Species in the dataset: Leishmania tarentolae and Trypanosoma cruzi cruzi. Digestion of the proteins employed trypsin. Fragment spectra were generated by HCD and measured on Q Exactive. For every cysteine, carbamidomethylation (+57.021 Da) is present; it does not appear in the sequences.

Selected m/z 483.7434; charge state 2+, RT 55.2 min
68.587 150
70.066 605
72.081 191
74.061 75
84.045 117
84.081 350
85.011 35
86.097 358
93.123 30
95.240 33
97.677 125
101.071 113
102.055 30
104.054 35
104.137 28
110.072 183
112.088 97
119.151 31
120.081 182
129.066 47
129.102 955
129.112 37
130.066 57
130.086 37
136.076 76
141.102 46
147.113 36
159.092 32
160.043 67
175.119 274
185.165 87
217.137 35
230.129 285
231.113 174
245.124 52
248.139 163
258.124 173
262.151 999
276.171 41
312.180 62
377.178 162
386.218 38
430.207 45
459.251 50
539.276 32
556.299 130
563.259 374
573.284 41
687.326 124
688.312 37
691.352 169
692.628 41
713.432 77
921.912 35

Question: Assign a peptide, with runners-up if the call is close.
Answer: {"QFKWDSR": "firm, 99%"}

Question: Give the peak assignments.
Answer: 262.151: y2, 563.259: y4, 84.081: imm K-NH3, 175.119: y1, 120.081: imm F, 258.124: b2-H2O, 691.352: y5, 248.139: a2, 377.178: y3, 687.326: b5-H2O, 84.045: imm Q-NH3, 101.071: a1, 112.088: imm R-NH3, 245.124: y2-NH3, 430.207: KWD internal, 573.284: b4-NH3, 386.218: b3-H2O, 688.312: b5-NH3, 129.112: imm R, 159.092: imm W

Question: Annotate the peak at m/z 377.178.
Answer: The signal at m/z 377.178 corresponds to y3, namely the last 3 residues (DSR), charge 1+.

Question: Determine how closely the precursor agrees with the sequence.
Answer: +0.3 ppm, based on a calculated m/z of 483.7432.

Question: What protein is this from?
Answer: Uncharacterized protein (LtaPh_2409100, A0A640KI98, Leishmania tarentolae), residues 588 to 594.

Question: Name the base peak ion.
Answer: At m/z 262.151: y2, corresponding to the last 2 residues (SR), charge 1+.